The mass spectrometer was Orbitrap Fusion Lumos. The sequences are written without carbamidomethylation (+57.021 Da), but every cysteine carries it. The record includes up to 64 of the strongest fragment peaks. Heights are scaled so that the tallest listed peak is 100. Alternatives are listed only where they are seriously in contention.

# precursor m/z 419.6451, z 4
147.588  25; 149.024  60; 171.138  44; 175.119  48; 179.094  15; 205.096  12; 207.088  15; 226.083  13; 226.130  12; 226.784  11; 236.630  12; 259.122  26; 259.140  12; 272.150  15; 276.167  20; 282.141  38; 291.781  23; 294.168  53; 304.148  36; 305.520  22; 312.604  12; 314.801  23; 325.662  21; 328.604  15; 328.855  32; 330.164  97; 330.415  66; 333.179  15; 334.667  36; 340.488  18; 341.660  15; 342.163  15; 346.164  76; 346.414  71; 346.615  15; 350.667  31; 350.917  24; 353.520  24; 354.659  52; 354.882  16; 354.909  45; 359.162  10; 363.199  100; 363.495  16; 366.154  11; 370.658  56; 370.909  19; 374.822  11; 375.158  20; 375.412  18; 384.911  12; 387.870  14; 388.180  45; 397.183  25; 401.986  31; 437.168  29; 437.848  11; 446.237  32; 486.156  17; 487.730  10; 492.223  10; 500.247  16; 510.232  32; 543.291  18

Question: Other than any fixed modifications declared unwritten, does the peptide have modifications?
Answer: Yes, it bears phosphorylation on S3, phosphorylation on S5, phosphorylation on S7 and oxidation on M9.

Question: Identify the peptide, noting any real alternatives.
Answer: RHS[Phospho]HS[Phospho]HS[Phospho]PM[Oxidation]STR
Estimated confidence: 0.98
Not ruled out: nothing close

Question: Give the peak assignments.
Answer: y1 +R (175.119) | y2 +T (276.167) | y3 +S (363.199) | y4 +M[Oxidation] (510.232) | y5²⁺ +P (304.148) | b2 +RH (294.168) | b2²⁺ (147.588) | y2-NH3 (259.140) | y4-CH4SO (446.237) | y4-H2O (492.223) | y5-CH4SO (543.291) | y5-CH4SO²⁺ (272.150) | b4-H3PO4 (500.247) | b7-H3PO4²⁺ (486.156)

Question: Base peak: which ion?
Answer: m/z 363.199 corresponds to y3, i.e. the last 3 residues (STR), charge 1+.

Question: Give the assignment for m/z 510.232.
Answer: The annotation at m/z 510.232 is y4, which stands for the last 4 residues (MSTR), charge 1+.